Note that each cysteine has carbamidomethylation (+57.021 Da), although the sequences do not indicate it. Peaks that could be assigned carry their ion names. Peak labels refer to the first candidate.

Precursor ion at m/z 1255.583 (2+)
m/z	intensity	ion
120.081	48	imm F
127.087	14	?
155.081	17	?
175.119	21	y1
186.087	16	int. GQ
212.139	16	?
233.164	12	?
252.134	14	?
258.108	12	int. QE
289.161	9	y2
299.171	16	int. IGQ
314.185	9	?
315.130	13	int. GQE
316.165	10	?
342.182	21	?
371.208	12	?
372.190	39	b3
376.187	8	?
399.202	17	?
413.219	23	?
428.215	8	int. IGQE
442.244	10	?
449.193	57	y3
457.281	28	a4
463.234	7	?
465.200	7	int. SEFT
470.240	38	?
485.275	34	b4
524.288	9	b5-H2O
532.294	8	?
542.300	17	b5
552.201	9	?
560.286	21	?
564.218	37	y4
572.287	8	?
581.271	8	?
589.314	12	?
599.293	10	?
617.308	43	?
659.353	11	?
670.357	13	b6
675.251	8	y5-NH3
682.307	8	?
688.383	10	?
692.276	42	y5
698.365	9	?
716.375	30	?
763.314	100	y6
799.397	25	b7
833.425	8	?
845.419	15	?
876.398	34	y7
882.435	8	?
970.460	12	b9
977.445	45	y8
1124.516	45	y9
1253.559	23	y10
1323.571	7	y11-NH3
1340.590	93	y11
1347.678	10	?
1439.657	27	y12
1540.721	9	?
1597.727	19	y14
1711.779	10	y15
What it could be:
1. (pyro)-QLFIGQENGTVSEFTLAQDCNR (0.99)
PTMs: cyclisation to pyroglutamate on the N-terminus
Elemental formula: C107H164N30O38S
Monoisotopic mass: 2509.1544 Da
Bond coverage: 19 of 21
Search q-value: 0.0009
Source protein: SFRICE_017831 (LOC118273340, A0A2H1VNR4)
Location: 90-111
Organism: Spodoptera frugiperda
Precursor neutral mass: 2509.151 Da

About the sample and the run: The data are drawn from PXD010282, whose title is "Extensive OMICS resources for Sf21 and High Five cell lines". Organisms in this study: Spodoptera frugiperda and Trichoplusia ni. Recorded for this sample: strain: Sf21; material: cells; extract: tryptic peptides, high pH reversed-phase prefractionated; method: MaxQuant Andromeda peak list, HCD FTMS. enzyme=trypsin. These are deconvoluted peaks, so an ion of higher charge, the precursor included, can appear at its 1+ m/z.